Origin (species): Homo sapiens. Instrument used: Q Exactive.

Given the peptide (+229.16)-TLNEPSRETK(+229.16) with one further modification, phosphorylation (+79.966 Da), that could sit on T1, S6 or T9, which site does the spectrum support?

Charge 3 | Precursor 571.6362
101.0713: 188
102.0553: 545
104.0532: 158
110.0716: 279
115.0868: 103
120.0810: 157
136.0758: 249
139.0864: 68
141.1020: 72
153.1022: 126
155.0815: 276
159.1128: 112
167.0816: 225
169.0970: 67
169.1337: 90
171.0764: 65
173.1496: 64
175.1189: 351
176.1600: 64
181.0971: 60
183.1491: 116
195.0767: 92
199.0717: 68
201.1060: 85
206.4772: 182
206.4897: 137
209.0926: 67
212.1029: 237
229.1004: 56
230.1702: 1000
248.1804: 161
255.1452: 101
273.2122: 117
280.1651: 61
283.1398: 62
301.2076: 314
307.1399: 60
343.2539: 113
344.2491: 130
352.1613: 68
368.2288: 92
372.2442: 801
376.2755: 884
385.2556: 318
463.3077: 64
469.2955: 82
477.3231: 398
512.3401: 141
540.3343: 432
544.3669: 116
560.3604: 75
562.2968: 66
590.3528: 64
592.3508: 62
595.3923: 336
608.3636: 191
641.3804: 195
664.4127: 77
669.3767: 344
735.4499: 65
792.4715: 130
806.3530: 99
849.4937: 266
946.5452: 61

Checked against y5 at 849.4937 and y6 at 946.5452: T1 fits, no fit for S6. With the modification on T1 there is a fit to y2 at 477.3231, y5 at 849.4937 and y6 at 946.5452; with it on T9 there is not. Result: site T1, (+229.16)-T(+79.97)LNEPSRETK(+229.16).

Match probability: 0.98
Peak labels:
y1 +K(+229.16) 376.2755
y2 +T 477.3231
y5 +SRE 849.4937
y6 +P 946.5452
b3-98 540.3343
b4-98 669.3767
immonium E 102.0553
cleaved tag 230.1702